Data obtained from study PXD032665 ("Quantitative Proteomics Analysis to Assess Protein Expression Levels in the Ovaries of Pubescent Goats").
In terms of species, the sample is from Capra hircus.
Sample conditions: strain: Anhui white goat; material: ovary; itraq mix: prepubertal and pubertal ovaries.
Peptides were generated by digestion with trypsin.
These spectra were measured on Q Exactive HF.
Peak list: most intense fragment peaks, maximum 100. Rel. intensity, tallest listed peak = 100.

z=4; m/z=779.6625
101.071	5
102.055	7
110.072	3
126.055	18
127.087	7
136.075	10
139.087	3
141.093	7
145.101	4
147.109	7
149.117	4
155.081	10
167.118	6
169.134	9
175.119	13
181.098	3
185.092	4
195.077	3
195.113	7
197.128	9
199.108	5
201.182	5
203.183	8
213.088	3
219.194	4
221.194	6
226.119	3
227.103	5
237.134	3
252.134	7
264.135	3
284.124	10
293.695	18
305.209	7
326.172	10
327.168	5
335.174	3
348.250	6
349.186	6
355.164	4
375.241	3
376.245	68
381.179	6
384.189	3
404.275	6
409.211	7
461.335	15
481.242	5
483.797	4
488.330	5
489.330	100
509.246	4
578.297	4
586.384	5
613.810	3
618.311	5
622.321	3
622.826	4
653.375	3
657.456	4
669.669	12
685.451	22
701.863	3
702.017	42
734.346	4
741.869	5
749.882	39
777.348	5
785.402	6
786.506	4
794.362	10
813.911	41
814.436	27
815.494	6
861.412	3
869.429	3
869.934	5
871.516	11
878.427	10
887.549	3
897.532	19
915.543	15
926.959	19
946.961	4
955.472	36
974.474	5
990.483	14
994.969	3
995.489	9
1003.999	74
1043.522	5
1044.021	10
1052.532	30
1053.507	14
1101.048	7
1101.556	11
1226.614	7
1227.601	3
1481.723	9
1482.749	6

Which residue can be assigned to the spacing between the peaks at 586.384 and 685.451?
The peaks are 99.067 apart, matching valine (V) with residue mass 99.068.

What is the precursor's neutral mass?
Evaluating 4 × (m/z − 1.00728) gives 3114.621 Da.

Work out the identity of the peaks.
175.119 y1 +R, 794.362 y7, 990.483 y9 +PV, 622.321 y11^2+ +PR, 749.882 y14^2+ +PSA, 785.402 y15^2+ +A, 813.911 y16^2+ +G, 878.427 y17^2+ +E, 926.959 y18^2+ +P, 618.311 y18^3+, 955.472 y19^2+ +G, 1003.999 y20^2+ +P, 669.669 y20^3+, 1052.532 y21^2+ +P, 702.017 y21^3+, 1101.048 y22^2+ +P, 376.245 b1 +[iTRAQ8plex]-A, 489.330 b2 +L, 586.384 b3 +P, 685.451 b4 +V, 915.543 b6 +ET, 1226.614 y11-NH3, 613.810 y11-NH3^2+, 1481.723 y14-NH3, 869.429 y17-H2O^2+, 946.961 y19-NH3^2+, 995.489 y20-NH3^2+, 1043.522 y21-H2O^2+, 1044.021 y21-NH3^2+, 897.532 b6-H2O, 348.250 a1, 461.335 a2, 657.456 a4, 887.549 a6, 127.087 int(PG-CO), 155.081 int(PG), 167.118 int(PP-CO), 169.134 int(PV-CO), 181.098 int(TP-H2O), 185.092 int(PS), 195.113 int(PP), 197.128 int(PV), 199.108 int(TP), 226.119 int(GAP), 227.103 int(PE), 252.134 int(PPG), 284.124 int(GPE), 326.172 int(PVE), 327.168 int(APSA), 349.186 int(PPPG), 355.164 int(PEGA), 381.179 int(PGPE), 102.055 imm E, 622.826 y11^2+ M+1, 869.934 y17-H2O^2+ M+1, 1101.556 y22^2+ M+1

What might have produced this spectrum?
[iTRAQ8plex]-ALPVETPPPGPEGAPSAPRPVPGAC[Carbamidomethyl]FSR
Assignment confidence: 99%
Not ruled out: none